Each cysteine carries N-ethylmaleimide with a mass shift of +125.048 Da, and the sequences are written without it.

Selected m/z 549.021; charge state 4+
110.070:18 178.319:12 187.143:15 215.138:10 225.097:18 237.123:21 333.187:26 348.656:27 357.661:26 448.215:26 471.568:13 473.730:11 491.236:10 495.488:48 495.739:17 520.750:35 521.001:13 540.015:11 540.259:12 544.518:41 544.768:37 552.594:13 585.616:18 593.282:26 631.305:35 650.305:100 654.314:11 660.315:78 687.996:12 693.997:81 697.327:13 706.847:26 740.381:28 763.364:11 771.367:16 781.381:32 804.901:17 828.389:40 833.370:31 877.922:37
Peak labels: 333.187 y3; 448.215 y4; 357.661 y6++; 593.282 y10++; 650.305 y11++; 706.847 y12++; 471.568 y12+++; 771.367 y13++; 828.389 y14++; 552.594 y14+++; 877.922 y15++; 585.616 y15+++; 631.305 y16+++; 473.730 y16++++; 660.315 y17+++; 495.488 y17++++; 693.997 y18+++; 520.750 y18++++; 215.138 b2; 781.381 b7; 740.381 b13++; 804.901 b14++; 348.656 y6-H2O++; 187.143 a2; 544.518 precursor-H2O++++; 544.768 precursor-NH3++++; 225.097 internal-SH; 110.070 imm H; 495.739 y17++++ iso1; 521.001 y18++++ iso1
Ranking:
- LTSHVNELNSLRDEHDTGR - 99%
PTMs: none | Backbone bonds with an ion: 13 of 18 | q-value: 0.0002

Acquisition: The study covers Yarrowia lipolytica and Rhodotorula toruloides. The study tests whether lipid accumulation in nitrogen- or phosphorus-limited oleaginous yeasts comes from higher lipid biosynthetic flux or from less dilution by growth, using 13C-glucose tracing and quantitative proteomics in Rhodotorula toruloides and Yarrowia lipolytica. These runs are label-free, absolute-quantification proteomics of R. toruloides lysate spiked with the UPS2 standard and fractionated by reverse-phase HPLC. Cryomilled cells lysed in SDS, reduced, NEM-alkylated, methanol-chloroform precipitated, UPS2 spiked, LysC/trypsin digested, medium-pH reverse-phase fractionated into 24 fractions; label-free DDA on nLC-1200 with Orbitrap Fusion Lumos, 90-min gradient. The sample: strain: IFO0880; material: cells; method: label-free data-dependent acquisition, Orbitrap Fusion Lumos. Peptides were generated by digestion with trypsin. Fragmentation was carried out by HCD.